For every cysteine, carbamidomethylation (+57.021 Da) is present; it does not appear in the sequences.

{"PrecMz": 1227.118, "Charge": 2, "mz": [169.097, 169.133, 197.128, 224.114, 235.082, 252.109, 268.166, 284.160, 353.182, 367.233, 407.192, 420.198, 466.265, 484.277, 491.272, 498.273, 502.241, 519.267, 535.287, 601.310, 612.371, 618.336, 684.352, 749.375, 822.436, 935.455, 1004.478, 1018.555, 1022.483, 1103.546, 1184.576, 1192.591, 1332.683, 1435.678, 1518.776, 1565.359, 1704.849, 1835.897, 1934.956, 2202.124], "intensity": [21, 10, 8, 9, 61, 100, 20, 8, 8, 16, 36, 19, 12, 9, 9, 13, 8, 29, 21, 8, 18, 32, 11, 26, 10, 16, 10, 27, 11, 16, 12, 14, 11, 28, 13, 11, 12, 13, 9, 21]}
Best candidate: NHPAVVMWSVANEPVSSLKPAGY
Certainty: 0.99
Formula: C111H169N29O32S | Explained intensity: 94% | Bonds covered: 13 of 22 | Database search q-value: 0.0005 | Taxon: Rattus norvegicus | Termini: one end was not made by the enzyme | Residues the ladder does not order: N1-H2, P3-A4, N12-E13, P14-V15, S16-L18, P20-Y23
Peak identities: 169.097 -> int PA; 169.133 -> int PV-CO; 197.128 -> int PV; 224.114 -> a2; 235.082 -> b2-NH3; 252.109 -> b2; 268.166 -> int PAV; 284.160 -> int PVS; 367.233 -> int PAVV; 407.192 -> y4; 420.198 -> b4; 484.277 -> int PVSSL; 491.272 -> a5; 498.273 -> int PAVVM; 502.241 -> b5-NH3; 519.267 -> b5; 535.287 -> y5; 601.310 -> b6-NH3; 612.371 -> int PVSSLK; 618.336 -> b6; 684.352 -> int PAVVMW; 749.375 -> b7; 822.436 -> y8; 935.455 -> b8; 1004.478 -> b9-H2O; 1018.555 -> y10; 1022.483 -> b9; 1103.546 -> b10-H2O; 1192.591 -> b11; 1332.683 -> y13; 1435.678 -> b13; 1518.776 -> y15; 1704.849 -> y16; 1835.897 -> y17; 1934.956 -> y18; 2202.124 -> y21

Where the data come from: Organism: Rattus norvegicus. The digesting enzyme was trypsin.